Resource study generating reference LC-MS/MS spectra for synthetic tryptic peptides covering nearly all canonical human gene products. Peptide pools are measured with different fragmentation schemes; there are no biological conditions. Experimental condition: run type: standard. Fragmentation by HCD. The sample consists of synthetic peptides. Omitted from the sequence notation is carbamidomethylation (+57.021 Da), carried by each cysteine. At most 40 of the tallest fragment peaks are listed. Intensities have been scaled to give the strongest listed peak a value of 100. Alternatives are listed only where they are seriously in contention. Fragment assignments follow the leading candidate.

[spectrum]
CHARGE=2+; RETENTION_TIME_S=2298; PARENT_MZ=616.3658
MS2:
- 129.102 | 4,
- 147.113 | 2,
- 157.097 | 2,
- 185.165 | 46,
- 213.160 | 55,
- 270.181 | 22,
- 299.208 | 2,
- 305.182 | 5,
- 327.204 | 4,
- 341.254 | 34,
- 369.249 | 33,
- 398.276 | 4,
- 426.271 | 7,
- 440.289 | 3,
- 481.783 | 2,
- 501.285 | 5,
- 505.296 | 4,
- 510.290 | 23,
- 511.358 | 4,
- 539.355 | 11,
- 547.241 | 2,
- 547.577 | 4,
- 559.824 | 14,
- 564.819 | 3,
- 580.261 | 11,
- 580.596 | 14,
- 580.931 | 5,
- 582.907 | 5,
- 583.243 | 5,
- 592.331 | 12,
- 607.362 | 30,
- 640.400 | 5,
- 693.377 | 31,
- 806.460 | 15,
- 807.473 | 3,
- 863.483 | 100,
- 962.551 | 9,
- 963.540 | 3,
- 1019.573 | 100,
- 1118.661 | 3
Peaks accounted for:
- 129.102: y1-H2O
- 147.113: y1
- 157.097: int VG
- 185.165: a2
- 213.160: b2
- 270.181: b3
- 305.182: y3
- 327.204: int GVGL
- 341.254: a4
- 369.249: b4
- 398.276: a5
- 426.271: b5
- 481.783: y10^2+
- 501.285: y11-H2O^2+
- 505.296: y5
- 510.290: y11^2+
- 511.358: a6
- 539.355: b6
- 559.824: y12^2+
- 592.331: y6
- 607.362: prec-H2O^2+
- 640.400: b7
- 693.377: y7
- 806.460: y8
- 863.483: y9
- 962.551: y10
- 1019.573: y11
Proposed sequence: LVGVGLTSSLSAK [0.99]
PTMs: none
Calculated mass: 1230.7184 Da
Mass error: -1.1 ppm
Explained intensity: 90%
Bonds covered: 10 of 12
Stretches of unproven order: S9-L10, S11-A12